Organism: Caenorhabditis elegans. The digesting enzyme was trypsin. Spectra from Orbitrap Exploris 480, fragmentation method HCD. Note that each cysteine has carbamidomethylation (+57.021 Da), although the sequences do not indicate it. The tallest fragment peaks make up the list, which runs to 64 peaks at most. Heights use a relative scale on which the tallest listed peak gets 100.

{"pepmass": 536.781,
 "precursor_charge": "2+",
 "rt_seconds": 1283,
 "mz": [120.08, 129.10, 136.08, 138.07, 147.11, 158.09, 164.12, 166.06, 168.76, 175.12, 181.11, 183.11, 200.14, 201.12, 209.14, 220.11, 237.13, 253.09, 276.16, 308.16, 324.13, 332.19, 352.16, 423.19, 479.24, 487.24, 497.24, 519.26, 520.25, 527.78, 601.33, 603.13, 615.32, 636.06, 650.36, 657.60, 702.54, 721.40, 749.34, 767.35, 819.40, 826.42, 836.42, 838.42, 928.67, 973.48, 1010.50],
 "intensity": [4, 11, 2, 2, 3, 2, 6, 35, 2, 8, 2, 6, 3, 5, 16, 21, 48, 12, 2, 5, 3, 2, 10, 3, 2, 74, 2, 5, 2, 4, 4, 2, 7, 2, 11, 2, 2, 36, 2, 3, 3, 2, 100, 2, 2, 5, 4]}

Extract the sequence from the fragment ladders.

Precursor m/z 536.781 at 2+ works out to 1071.547 Da neutral mass.

y series | from C-terminus | start H2O + H+ (19.018):
y1 175.12: +156.10 = R
y2 276.16: +101.04 = T
y? 650.36: +374.20 = residues not identified by this step
y? 721.40: +71.04 = A
y? 836.42: +115.02 = D
y? 973.48: +137.06 = H
The last y ion falls 99.07 short of MH+, which corresponds to V

b series | from N-terminus | start H+ (1.007):
b2 237.13: +236.12 = a mass that would fit H + V
b3 352.16: +115.03 = D
b4 423.19: +71.03 = A

Putting the steps together: VHDA(374.20 Da)TR. This is not a full sequence.

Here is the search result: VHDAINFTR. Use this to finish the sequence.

374.20: INF, 374.195 by calculation
Its calculated mass is 1071.546 Da, and the precursor gives 1071.547.

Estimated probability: 99%
Explained peaks: 175.12 -> y1 +R | 276.16 -> y2 +T | 650.36 -> y5 +INF | 721.40 -> y6 +A | 836.42 -> y7 +D | 973.48 -> y8 +H | 487.24 -> y8(2+) | 237.13 -> b2 +VH | 352.16 -> b3 +D | 423.19 -> b4 +A | 158.09 -> y1-NH3 | 520.25 -> y4-NH3 | 819.40 -> y7-NH3 | 209.14 -> a2 | 253.09 -> int(HD) | 120.08 -> Imm-F